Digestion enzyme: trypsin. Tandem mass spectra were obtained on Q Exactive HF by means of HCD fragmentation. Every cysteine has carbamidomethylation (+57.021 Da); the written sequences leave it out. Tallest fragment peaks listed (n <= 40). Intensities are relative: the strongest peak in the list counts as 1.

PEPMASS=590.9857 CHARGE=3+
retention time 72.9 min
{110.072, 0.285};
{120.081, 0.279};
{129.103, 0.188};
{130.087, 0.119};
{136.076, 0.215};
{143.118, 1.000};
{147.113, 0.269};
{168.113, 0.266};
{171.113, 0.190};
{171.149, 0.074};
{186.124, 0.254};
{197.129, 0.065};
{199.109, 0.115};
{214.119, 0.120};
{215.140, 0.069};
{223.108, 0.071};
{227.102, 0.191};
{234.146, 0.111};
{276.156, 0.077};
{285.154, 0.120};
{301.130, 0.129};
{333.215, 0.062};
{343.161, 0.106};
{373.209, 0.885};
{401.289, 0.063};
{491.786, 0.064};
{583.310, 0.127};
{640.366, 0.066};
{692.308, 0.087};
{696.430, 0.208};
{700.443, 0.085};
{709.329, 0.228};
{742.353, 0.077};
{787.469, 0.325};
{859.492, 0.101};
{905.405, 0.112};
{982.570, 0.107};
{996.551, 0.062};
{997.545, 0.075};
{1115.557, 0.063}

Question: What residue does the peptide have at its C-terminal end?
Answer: That is lysine (K).

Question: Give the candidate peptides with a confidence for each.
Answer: GLNVEVYHYPLIPEK, probability 99%

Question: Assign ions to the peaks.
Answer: 110.072 imm(H) | 129.103 y1-H2O | 130.087 y1-NH3 | 136.076 imm(Y) | 143.118 a2 | 147.113 y1 | 171.113 b2 | 186.124 int(NV-CO) | 199.109 int(PE-CO) | 214.119 int(NV) | 227.102 int(PE) | 276.156 y2 | 285.154 b3 | 301.130 int(YH) | 343.161 int(NVE) | 373.209 y3 | 696.430 y6 | 859.492 y7 | 996.551 y8 | 997.545 y8 M+1

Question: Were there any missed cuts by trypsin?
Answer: None were missed.

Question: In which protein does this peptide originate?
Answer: ATP/GTP-binding protein (CD630_32980, Q180E2), residues 243 to 257.